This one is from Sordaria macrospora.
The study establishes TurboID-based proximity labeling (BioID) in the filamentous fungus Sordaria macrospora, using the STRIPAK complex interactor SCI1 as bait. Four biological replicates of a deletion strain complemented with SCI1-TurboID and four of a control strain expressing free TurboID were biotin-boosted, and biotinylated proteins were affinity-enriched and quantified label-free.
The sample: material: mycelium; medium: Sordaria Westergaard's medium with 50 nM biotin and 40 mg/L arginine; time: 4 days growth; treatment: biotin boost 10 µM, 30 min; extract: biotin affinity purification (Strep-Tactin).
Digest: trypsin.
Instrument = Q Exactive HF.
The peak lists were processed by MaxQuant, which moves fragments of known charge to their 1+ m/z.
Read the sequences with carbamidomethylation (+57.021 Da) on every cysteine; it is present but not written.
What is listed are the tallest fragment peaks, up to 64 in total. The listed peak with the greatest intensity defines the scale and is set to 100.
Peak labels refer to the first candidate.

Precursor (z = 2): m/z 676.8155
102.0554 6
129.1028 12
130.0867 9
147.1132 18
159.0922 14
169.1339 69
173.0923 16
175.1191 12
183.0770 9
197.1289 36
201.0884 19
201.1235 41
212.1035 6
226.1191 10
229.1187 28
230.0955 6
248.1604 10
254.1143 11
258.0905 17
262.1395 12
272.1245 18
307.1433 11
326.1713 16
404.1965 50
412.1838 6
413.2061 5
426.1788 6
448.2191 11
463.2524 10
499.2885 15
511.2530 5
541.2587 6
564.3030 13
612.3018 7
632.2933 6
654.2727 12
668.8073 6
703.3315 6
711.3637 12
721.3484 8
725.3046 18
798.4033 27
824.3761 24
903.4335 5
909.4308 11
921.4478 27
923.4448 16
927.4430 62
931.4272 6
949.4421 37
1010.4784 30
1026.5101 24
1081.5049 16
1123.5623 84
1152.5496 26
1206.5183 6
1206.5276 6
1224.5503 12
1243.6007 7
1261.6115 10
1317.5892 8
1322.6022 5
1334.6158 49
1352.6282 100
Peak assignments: none made
Possible peptides: unidentified